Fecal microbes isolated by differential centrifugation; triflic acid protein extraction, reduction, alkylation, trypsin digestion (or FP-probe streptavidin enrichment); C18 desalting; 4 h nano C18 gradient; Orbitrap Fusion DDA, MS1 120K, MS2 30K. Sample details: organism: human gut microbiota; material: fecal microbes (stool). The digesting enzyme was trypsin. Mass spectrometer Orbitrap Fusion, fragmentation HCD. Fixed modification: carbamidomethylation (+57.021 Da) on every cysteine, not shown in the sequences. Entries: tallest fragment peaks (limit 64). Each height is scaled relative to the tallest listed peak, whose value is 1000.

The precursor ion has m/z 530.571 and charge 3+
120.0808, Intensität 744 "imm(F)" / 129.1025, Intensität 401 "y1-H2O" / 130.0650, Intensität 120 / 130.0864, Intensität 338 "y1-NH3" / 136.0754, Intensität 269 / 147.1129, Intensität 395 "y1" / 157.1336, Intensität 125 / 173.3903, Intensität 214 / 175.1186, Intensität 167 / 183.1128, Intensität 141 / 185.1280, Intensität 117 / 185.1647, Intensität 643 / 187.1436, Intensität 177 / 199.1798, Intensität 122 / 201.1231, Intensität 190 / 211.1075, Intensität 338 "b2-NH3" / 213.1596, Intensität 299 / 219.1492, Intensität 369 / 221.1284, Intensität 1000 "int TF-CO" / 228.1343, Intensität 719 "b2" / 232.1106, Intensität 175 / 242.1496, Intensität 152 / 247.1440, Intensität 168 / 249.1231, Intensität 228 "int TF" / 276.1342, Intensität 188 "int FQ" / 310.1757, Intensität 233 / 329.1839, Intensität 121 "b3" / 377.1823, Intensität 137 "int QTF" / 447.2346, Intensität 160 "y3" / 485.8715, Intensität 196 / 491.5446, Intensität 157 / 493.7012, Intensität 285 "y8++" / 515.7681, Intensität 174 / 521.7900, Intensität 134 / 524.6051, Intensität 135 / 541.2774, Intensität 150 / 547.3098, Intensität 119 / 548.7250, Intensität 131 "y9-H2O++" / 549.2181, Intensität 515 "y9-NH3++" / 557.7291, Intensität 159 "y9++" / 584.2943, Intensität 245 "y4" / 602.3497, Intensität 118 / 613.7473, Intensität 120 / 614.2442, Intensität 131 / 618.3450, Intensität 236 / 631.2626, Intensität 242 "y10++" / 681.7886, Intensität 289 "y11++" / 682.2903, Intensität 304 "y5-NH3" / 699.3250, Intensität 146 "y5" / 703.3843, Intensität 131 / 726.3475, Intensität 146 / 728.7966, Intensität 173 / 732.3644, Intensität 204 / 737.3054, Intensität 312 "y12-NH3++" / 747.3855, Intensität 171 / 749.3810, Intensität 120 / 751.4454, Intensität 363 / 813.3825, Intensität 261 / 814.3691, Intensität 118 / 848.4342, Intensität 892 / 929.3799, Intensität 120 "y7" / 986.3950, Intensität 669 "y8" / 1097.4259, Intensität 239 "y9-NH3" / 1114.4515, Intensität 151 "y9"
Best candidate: VQTFQGDDDHNWK
Confidence in the match: high, 99%
Also possible: none close
Molecular formula: C69H96N20O24; Monoisotopic mass: 1588.6906 Da; Matched intensity: 52%; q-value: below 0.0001; Residues whose order the peaks leave open: V1-Q2, N11-W12